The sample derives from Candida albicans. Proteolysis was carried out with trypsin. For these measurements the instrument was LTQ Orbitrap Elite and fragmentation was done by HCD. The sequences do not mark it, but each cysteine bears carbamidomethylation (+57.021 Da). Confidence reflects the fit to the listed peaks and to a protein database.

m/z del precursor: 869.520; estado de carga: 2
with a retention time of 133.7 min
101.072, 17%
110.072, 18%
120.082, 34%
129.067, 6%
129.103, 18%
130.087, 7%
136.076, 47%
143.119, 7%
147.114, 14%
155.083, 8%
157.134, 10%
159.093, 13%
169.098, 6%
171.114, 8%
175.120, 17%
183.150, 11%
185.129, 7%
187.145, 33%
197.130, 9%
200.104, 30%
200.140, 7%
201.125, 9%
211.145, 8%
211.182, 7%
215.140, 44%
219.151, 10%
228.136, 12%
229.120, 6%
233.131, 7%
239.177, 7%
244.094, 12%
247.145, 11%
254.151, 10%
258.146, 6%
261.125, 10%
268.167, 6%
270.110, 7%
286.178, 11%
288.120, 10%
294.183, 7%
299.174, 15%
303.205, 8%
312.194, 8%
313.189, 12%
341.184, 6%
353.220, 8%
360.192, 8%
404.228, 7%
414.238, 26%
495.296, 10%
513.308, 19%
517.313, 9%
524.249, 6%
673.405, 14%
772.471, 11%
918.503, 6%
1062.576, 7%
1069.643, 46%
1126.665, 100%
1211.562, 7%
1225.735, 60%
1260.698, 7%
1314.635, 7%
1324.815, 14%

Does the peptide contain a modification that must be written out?
None to report.

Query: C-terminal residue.
R = arginine.

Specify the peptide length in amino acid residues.
17 amino acid residues.

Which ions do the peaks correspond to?
y1 +R (175.120); y3 +TQ (404.228); y4 +I (517.313); y6 +GV (673.405); y7 +V (772.471); y10 +PSI (1069.643); y11 +G (1126.665); y12 +V (1225.735); y13 +V (1324.815); b2 +TL (215.140); b3 +A (286.178); b4 +Q (414.238); b5 +V (513.308); b2-H2O (197.130); b3-H2O (268.167); b5-H2O (495.296); a2 (187.145); internal-GP (155.083); internal-LA-CO (157.134); internal-LA (185.129); internal-AQ (200.104); internal-QV-CO (200.140); internal-SI (201.125); internal-QV (228.136); internal-VGP (254.151); internal-AQV (299.174); internal-LAQ (313.189); internal-VGPS (341.184); internal-VVGP (353.220); immonium Q (101.072)

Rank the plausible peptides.
  TLAQVVGPSIVGVITQR (near certain)

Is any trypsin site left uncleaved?
Count: 0.